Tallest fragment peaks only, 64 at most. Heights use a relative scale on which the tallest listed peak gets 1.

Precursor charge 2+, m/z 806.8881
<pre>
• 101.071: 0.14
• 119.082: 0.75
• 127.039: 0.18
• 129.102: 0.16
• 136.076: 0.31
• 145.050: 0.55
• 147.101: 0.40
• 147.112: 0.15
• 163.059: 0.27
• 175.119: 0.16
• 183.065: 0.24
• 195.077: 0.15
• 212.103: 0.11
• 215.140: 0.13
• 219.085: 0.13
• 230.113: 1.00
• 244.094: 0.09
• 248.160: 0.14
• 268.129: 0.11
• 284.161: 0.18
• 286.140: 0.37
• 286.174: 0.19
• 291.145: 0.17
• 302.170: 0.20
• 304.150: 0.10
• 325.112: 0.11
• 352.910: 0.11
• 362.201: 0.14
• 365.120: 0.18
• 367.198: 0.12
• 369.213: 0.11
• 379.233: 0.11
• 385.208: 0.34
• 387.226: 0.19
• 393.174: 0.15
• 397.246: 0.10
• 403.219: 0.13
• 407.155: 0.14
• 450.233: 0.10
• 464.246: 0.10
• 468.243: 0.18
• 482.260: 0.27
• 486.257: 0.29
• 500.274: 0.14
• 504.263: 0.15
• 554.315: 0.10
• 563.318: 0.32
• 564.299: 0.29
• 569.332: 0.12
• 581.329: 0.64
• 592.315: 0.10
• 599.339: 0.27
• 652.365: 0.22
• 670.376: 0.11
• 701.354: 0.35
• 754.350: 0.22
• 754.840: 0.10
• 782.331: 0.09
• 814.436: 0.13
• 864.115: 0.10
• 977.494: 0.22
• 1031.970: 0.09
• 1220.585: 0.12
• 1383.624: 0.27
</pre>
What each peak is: 147.112 -> y1, 248.160 -> y2, 362.201 -> y3, 564.299 -> y5, 701.354 -> y6, 814.436 -> y7, 977.494 -> y8, 1220.585 -> y10, 230.113 -> b2, 393.174 -> b3, 129.102 -> y1-H2O, 212.103 -> b2-H2O, 407.155 -> internal QYD, 101.071 -> imm. Q, 136.076 -> imm. Y
Candidates:
* TQYDQYLHTTNTK, 99%
Molecular formula: C70H105N19O25
Intensity explained: 27%
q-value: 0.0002
Protein match: Flagellar associated protein (CHLRE_03g145387v5, A0A2K3DV98)
Position in protein: 175-187
Taxon: Chlamydomonas reinhardtii
Order taken from the database: T1-Q2, D4-Q5

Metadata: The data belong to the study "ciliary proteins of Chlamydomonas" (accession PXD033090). Species of origin: Chlamydomonas reinhardtii. The sample: strain: 21gr (CC-1690, mt+); genotype: wild type; material: cilia. The sample was digested using trypsin. Acquisition details: instrument Q Exactive HF, fragmentation HCD.